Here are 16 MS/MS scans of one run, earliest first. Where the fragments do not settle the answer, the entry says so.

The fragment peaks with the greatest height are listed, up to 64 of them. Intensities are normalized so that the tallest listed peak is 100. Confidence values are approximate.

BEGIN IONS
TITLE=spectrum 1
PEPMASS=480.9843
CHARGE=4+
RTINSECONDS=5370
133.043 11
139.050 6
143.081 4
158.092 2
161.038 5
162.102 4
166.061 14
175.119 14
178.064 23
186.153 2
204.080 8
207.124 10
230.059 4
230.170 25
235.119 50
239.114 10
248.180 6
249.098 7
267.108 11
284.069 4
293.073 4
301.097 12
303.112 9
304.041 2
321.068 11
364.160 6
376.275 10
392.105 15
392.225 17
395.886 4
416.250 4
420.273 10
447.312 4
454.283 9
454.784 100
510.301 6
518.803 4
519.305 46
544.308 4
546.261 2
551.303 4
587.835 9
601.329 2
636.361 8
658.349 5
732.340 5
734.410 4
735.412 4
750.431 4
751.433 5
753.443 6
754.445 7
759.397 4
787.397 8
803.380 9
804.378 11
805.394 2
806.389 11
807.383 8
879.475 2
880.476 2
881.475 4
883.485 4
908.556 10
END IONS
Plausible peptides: unidentified

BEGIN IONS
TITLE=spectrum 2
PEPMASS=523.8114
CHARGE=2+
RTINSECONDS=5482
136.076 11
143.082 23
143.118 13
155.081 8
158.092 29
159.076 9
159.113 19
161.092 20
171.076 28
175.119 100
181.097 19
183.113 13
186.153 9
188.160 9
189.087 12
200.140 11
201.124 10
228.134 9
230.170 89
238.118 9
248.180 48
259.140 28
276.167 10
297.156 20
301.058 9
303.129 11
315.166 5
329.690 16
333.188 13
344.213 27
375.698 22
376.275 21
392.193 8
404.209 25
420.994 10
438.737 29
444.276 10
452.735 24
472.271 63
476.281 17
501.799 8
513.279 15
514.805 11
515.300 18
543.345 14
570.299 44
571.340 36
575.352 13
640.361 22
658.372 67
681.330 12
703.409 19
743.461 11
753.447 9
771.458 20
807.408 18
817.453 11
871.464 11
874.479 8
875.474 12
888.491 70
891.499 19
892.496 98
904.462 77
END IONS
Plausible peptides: {"(tmt)-NINSLTR": 0.60, "none of these": 0.40}
Labelled peaks: 158.092 = y1-17, 175.119 = y1, 230.170 = cleaved tag, 259.140 = y2-17, 276.167 = y2, 297.156 = internal-INS-18, 315.166 = internal-INS, 344.213 = b1, 476.281 = y4, 514.805 = precursor-18^2, 515.300 = precursor-17^2, 543.345 = a3, 571.340 = b3, 640.361 = b4-18, 658.372 = b4, 703.409 = y6, 743.461 = a5, 753.447 = b5-18, 771.458 = b5

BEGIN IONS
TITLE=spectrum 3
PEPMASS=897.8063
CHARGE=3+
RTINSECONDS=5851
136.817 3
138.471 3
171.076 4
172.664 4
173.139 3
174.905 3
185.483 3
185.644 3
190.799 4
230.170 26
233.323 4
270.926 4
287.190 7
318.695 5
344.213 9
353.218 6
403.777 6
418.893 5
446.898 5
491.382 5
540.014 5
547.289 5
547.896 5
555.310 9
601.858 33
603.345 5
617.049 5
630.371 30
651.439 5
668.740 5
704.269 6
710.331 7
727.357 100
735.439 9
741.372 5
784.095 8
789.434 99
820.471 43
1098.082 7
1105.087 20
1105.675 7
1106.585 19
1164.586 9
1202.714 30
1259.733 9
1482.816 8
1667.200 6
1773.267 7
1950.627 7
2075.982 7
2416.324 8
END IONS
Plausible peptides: unidentified

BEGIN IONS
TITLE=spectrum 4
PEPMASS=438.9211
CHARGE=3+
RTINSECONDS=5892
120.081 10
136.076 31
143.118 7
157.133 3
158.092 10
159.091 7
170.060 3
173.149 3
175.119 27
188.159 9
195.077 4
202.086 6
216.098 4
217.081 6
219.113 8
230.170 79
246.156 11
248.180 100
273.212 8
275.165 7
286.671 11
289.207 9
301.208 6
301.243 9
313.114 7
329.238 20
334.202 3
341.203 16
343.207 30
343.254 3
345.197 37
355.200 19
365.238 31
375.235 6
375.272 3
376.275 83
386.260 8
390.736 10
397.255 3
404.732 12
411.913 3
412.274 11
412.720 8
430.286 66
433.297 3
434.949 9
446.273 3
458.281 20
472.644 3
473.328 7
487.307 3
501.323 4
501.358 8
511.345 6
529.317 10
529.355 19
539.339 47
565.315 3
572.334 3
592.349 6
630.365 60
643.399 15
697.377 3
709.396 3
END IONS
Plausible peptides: no peptide assigned

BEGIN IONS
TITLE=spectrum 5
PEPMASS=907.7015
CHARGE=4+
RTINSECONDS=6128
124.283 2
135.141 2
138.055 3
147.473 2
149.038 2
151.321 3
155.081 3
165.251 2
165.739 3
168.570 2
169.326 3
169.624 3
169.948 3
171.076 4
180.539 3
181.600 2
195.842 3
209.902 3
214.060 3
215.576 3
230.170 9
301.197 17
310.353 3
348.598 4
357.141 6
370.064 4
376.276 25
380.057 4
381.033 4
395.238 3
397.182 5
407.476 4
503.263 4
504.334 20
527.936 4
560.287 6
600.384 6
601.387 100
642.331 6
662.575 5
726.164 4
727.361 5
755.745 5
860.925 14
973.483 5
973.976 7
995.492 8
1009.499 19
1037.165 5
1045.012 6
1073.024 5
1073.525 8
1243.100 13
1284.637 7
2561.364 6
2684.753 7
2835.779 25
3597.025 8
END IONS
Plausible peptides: none found

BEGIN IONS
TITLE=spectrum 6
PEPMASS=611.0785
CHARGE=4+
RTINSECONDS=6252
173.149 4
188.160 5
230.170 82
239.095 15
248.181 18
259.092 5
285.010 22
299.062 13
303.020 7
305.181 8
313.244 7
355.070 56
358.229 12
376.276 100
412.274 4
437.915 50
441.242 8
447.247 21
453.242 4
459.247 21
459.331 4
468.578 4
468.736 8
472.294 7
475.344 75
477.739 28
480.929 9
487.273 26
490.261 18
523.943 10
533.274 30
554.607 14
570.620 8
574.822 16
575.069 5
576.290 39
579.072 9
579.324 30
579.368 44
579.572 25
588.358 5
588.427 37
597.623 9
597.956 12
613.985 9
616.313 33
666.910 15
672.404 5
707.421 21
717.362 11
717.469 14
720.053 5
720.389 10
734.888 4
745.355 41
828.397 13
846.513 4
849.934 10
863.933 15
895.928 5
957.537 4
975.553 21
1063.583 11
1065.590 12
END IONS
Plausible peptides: no peptide assigned

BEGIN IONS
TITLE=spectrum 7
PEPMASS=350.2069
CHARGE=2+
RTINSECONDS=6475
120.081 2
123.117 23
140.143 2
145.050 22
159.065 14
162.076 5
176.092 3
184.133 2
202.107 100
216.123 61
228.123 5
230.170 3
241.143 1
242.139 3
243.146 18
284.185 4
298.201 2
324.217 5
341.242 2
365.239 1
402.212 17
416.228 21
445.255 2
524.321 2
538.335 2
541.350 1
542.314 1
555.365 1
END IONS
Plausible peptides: not identified

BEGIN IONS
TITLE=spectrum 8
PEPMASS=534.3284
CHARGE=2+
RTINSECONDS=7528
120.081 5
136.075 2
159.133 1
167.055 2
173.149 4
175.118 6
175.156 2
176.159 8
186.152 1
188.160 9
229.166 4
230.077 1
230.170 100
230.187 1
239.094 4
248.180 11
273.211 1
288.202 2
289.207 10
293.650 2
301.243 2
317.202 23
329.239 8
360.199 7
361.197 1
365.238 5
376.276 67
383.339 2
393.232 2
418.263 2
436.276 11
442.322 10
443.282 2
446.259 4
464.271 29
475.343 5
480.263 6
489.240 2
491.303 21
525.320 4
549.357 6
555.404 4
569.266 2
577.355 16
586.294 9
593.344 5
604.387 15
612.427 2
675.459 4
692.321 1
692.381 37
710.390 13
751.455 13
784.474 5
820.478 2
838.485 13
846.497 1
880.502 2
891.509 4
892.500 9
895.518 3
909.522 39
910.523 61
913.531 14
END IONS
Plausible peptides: unassigned

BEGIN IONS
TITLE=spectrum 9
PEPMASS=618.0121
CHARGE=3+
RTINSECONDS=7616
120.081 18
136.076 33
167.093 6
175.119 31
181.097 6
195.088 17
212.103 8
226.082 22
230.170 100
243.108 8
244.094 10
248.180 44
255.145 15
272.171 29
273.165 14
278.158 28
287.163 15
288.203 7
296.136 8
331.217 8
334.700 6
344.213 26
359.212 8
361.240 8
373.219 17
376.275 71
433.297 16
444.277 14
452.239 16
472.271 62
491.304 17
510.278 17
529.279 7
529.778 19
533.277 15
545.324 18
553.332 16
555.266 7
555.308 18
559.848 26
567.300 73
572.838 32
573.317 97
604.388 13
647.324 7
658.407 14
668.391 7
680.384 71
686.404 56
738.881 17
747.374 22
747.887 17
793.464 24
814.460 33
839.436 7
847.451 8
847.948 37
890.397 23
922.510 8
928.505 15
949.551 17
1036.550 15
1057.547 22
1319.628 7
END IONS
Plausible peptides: {"(tmt)-ESSVDRPTFLDK(tmt)": 0.90}
PTMs: a TMT 6/10/11-plex tag on the N-terminus and a TMT 6/10/11-plex tag on K12
Share of listed intensity explained: 23%
Cleavages seen: 7 of 11
Labelled peaks: 120.081 = imm(F), 230.170 = cleaved tag, 331.217 = a1, 359.212 = b1, 376.275 = y1, 452.239 = b6^2, 491.304 = y2, 533.277 = b3, 553.332 = y7^2, 604.388 = y3, 738.881 = b11^2, 747.374 = b5, 949.551 = y6

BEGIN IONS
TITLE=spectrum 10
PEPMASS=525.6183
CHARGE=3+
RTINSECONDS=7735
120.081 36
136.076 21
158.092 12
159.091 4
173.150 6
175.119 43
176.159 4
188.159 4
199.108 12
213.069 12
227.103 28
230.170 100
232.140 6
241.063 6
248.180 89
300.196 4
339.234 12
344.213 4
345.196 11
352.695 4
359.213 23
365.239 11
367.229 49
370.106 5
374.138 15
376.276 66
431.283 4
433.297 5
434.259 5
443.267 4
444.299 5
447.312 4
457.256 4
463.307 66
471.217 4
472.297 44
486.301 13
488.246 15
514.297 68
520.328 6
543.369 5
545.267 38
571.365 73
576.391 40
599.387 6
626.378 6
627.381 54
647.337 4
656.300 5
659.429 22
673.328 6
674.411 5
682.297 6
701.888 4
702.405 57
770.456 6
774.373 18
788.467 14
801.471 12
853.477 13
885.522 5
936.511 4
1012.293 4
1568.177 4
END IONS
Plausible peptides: {"(tmt)-EIVMVTQGPSER": 0.99}
PTMs: a TMT 6/10/11-plex tag on the N-terminus
Share of listed intensity explained: 38%
Cleavages seen: 9 of 11
Labelled peaks: 158.092 = y1-17, 175.119 = y1, 230.170 = cleaved tag, 359.213 = b1, 443.267 = internal-IVMV, 444.299 = a2, 471.217 = y4-17, 472.297 = b2, 488.246 = y4, 543.369 = a3, 545.267 = y5, 571.365 = b3, 656.300 = y6-17, 673.328 = y6, 674.411 = a4, 702.405 = b4, 774.373 = y7, 801.471 = b5

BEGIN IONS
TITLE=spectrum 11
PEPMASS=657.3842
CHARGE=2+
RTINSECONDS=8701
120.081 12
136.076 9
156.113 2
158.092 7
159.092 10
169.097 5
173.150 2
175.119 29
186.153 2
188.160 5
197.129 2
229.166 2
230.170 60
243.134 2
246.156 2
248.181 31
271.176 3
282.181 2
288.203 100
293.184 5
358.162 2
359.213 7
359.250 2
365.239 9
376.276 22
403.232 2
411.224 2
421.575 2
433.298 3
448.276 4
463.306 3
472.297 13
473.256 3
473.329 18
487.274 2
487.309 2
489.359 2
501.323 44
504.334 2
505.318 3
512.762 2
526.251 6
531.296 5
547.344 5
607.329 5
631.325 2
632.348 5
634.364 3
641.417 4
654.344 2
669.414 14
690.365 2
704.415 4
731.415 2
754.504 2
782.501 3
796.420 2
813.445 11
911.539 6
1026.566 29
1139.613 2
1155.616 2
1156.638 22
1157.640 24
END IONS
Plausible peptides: no confident match

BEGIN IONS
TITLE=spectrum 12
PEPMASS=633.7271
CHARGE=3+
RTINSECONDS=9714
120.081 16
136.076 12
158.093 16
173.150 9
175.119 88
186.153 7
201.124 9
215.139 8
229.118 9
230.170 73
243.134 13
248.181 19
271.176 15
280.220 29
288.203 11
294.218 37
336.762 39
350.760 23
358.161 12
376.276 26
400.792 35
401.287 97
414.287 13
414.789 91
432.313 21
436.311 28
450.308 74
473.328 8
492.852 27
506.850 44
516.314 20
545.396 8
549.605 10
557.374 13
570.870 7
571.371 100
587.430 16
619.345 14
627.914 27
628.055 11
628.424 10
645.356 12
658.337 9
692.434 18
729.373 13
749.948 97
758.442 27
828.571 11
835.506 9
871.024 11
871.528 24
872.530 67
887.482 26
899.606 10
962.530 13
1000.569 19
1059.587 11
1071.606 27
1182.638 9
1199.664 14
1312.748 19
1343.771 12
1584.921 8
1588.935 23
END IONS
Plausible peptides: unknown

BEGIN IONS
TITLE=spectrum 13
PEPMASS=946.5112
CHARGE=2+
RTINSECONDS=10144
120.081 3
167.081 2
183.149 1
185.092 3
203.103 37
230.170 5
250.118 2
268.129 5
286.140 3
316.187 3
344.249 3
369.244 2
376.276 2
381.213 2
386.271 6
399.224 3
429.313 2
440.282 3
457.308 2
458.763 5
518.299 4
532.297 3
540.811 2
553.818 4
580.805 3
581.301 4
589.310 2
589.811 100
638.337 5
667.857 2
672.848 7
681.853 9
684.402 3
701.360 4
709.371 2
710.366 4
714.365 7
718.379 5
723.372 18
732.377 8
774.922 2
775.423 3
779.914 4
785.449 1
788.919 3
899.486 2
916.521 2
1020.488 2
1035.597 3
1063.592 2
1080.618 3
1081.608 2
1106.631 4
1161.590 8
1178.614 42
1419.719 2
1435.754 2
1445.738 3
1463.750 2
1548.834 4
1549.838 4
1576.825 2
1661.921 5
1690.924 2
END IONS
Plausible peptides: none found

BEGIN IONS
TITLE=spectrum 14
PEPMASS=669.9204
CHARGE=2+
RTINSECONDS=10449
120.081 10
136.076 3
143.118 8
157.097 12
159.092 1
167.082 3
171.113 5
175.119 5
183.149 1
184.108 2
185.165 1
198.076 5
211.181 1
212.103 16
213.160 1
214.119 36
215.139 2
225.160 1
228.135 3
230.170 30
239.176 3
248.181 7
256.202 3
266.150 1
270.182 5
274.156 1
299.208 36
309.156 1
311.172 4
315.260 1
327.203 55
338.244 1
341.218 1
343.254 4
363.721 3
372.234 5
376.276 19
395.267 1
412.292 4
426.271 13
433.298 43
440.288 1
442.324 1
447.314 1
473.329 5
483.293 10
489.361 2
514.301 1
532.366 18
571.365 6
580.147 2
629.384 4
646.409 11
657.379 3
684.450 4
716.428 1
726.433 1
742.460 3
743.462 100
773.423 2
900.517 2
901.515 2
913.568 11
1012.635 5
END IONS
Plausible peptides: unknown

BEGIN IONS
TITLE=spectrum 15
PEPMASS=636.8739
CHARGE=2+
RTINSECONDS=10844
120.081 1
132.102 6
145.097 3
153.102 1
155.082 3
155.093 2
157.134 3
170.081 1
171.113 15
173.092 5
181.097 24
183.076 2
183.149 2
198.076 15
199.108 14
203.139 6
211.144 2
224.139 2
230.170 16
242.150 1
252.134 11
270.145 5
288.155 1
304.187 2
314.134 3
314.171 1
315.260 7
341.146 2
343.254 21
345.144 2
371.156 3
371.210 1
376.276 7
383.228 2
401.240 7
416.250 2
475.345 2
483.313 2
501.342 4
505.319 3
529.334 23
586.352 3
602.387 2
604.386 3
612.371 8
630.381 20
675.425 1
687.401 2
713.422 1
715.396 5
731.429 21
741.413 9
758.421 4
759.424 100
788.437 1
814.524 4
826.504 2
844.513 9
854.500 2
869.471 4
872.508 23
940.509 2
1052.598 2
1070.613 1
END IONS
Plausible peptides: none found

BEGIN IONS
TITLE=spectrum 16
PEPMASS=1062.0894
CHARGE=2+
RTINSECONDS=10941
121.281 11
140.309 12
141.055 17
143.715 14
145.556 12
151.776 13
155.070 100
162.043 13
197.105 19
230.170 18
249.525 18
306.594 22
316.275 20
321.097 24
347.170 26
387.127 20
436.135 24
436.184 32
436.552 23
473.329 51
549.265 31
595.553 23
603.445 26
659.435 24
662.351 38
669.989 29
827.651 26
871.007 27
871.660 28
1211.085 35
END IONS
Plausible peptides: unidentified

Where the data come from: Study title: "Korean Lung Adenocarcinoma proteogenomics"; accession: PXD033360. Source organism: Homo sapiens. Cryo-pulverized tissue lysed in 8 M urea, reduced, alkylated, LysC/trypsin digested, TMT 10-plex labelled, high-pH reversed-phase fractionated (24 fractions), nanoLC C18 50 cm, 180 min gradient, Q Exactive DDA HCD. Conditions of this sample: material: lung tissue; clinical group: never-smoker lung adenocarcinoma without EGFR or ALK alteration; extract: tryptic peptides, high-pH reversed-phase fraction, global proteome; fraction: 12. Peptides were generated by digestion with trypsin. Tandem mass spectra were obtained on Q Exactive by means of HCD fragmentation.